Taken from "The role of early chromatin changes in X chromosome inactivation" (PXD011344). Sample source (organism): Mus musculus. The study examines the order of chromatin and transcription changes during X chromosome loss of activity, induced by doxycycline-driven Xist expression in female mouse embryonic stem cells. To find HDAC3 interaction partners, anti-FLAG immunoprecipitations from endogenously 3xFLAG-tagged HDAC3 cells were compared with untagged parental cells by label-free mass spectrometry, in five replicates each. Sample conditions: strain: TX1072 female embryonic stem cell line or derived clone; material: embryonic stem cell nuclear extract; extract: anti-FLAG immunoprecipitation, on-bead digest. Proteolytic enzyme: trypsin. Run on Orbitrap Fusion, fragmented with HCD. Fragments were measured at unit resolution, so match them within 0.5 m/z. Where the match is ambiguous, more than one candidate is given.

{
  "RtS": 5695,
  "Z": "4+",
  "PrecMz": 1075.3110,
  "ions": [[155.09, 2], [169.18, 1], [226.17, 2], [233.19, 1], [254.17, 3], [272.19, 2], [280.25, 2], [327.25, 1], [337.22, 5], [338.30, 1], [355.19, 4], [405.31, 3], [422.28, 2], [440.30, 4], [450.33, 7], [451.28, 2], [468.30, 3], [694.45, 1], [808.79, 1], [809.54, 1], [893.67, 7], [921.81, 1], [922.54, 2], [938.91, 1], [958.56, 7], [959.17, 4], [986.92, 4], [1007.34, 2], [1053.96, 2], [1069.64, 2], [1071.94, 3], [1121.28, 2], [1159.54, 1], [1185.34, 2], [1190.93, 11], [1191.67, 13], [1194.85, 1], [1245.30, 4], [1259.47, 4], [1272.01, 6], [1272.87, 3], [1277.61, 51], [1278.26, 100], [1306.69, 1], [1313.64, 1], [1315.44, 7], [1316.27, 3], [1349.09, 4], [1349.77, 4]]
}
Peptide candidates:
* GPVTIPYPLFQ[Deamidated]SHVEDLYVEGLPEGIPFRRPSTYGIPR | unlikely
* GPVTIPYPLFQSHVEDLYVEGLPEGIPFRR[Deamidated]PSTYGIPR | unlikely
* GPVTIPYPLFQSHVEDLYVEGLPEGIPFR[Deamidated]RPSTYGIPR | unlikely
* GPVTIPYPLFQSHVEDLYVEGLPEGIPFRRPSTYGIPR at M+1 | unlikely
Peaks accounted for (top candidate): 155.09 b2, 337.22 b4-H2O, 355.19 b4, 440.30 a5, 450.33 b5-H2O, 451.28 b5-H2O isotope, 468.30 b5, 1007.34 y18++, 1190.93 y31+++, 1259.47 y22++, 1277.61 b23++, 1315.44 y34+++, 1349.77 y11